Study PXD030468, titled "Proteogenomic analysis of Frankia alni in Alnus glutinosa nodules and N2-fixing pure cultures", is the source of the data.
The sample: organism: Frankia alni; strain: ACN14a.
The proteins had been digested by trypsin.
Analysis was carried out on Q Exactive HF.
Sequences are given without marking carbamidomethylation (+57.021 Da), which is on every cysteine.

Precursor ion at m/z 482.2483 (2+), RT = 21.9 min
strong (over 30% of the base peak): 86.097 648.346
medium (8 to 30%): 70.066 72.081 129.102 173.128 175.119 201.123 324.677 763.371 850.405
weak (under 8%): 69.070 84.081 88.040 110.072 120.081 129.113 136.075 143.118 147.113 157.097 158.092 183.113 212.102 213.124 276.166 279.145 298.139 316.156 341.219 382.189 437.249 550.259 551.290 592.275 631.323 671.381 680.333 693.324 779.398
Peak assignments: 175.119 (y1 +R), 437.249 (y3 +YV), 551.290 (y4 +N), 648.346 (y5 +P), 324.677 (y5²⁺), 763.371 (y6 +D), 382.189 (y6²⁺), 850.405 (y7 +S), 201.123 (b2 +IS), 158.092 (y1-NH3), 631.323 (y5-NH3), 183.113 (b2-H2O), 298.139 (b3-H2O), 173.128 (a2), 212.102 (internal-PN), 70.066 (imm P), 72.081 (imm V), 86.097 (imm L/I), 88.040 (imm D), 129.113 (imm R), 136.075 (imm Y)
First choice: ISDPNYVR
Confidence: 0.99
Also possible: none in contention
PTMs: none | Calculated mass: 962.4821 Da | Mass error: -0.1 ppm | Intensity explained: 81% | Backbone bonds with an ion: 6 of 7 | Measured neutral mass: 962.482 Da | Order not fixed by the main ion series: Y6-V7